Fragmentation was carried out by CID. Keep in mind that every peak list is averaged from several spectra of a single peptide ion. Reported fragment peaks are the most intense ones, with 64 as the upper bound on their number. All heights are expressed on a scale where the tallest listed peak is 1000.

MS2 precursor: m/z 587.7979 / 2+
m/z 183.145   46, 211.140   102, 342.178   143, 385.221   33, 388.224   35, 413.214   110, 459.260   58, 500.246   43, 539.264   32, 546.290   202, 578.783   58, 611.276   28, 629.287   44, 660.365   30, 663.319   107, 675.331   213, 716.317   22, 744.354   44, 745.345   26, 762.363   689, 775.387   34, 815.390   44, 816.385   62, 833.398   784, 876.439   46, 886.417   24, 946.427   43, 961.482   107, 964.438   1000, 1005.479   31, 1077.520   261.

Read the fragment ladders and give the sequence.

For the precursor at m/z 587.7979 in charge state 2+, the neutral mass is 1173.581 Da.

y series (read from the C-terminus; start 19.018, water plus a proton):
y(n) 388.224: +369.206 = a gap, left open
y(n) 459.260: +71.036 = A
y(n) 546.290: +87.030 = S
y(n) 675.331: +129.041 = E
y(n) 762.363: +87.032 = S
y(n) 833.398: +71.035 = A
y(n) 964.438: +131.040 = M
y(n) 1077.520: +113.082 = L/I
From the last y ion to the whole peptide (MH+): 97.07 = P

Reading from the N-terminal end, the b series starts at a proton (1.007):
b2 211.140: +210.133 = a gap that could be L/I + P
b3 342.178: +131.038 = M
b4 413.214: +71.036 = A
b5 500.246: +87.032 = S
b6 629.287: +129.041 = E
b7 716.317: +87.030 = S
b9 886.417: +170.100 = a gap that could be A + V, or G + L/I
From the final b ion to the full peptide (MH+, water subtracted): 270.16 = a gap that could be N + R

Given the precursor mass, the b ion at 886.417 and the y ion at 388.224 break bonds that are 99.05 apart: V

Together the steps give PLMASESAV(270.16 Da), with each open stretch written as its mass. Read L as L or I.

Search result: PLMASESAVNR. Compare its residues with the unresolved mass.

270.16: NR, 270.144 by calculation
The whole peptide comes to 1173.581 Da, against 1173.581 measured.

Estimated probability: 0.99
Peak labels: 388.224 (y(3)), 459.260 (y(4)), 546.290 (y(5)), 675.331 (y(6)), 762.363 (y(7)), 833.398 (y(8)), 964.438 (y(9)), 1077.520 (y(10)), 539.264 (y(10)²⁺), 211.140 (b(2)), 342.178 (b(3)), 413.214 (b(4)), 500.246 (b(5)), 629.287 (b(6)), 716.317 (b(7)), 886.417 (b(9)), 744.354 (y(7)-H2O), 815.390 (y(8)-H2O), 946.427 (y(9)-H2O), 611.276 (b(6)-H2O), 183.145 (a(2)), 385.221 (a(4)), 578.783 (precursor-H2O²⁺), 745.345 (y(7)-H2O iso1)